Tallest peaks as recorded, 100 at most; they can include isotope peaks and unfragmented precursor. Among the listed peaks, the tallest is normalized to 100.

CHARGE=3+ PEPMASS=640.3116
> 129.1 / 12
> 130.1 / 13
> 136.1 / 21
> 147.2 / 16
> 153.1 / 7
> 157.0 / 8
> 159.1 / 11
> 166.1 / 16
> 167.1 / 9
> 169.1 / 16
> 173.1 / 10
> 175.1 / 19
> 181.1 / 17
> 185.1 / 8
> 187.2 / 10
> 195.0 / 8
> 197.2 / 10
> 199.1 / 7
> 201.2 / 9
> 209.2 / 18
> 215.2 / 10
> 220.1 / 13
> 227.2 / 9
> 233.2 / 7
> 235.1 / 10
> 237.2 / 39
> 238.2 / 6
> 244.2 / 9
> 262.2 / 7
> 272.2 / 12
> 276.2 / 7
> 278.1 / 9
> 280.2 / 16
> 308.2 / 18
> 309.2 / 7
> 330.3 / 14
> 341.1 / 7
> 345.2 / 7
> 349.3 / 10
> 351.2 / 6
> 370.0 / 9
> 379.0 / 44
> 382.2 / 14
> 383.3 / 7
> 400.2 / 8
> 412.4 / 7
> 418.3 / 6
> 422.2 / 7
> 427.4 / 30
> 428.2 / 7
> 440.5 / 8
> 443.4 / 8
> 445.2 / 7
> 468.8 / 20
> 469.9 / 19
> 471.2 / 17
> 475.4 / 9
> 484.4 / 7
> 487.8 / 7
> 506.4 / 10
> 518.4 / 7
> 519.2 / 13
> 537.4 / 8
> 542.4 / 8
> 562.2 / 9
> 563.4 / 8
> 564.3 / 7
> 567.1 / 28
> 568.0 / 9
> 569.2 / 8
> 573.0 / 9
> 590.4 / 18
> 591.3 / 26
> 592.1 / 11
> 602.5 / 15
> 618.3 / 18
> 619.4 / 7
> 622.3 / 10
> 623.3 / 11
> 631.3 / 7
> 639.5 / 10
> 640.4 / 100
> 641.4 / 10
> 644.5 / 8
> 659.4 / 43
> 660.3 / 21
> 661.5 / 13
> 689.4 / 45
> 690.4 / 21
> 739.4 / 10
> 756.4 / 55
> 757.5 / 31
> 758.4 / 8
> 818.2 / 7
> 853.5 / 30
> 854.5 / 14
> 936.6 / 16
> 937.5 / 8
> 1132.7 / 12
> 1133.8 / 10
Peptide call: VHAYFAPVT[+79.9663]PPPSVGGSR
Reliability: 99%
PTMs: phosphorylation on T9 | Calculated mass: 1917.9138 Da | Precursor error: -0.5 ppm | Matched intensity: 44% | Backbone bonds with an ion: 12 of 17 | Protein: F-box/LRR-repeat protein 20 (Fbxl20, Q9CZV8) | Stretches of unproven order: V1-H2, Y4-F5, P7-V8, V14-G16
Ions assigned:
136.1 → immonium Y
175.1 → y1
209.2 → a2
237.2 → b2
244.2 → y2-18
262.2 → y2
280.2 → a3
308.2 → b3
345.2 → b6^2
379.0 → y8^2
427.4 → y9^2
443.4 → b8^2
468.8 → y10-98^2
475.4 → y5
562.2 → y6
602.5 → y13-98^2
618.3 → b5
619.4 → b5 M+1
659.4 → y7
660.3 → y7 M+1
689.4 → b6
690.4 → b6 M+1
739.4 → y8-17
756.4 → y8
757.5 → y8 M+1
853.5 → y9
854.5 → y9 M+1
936.6 → y10-98
937.5 → y10-98 M+1
1132.7 → y12-98
1133.8 → y12-98 M+1

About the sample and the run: Organism of origin: Mus musculus. Spectra were acquired on Orbitrap Fusion Lumos. MS2 resolution: low (0.5 m/z tolerance).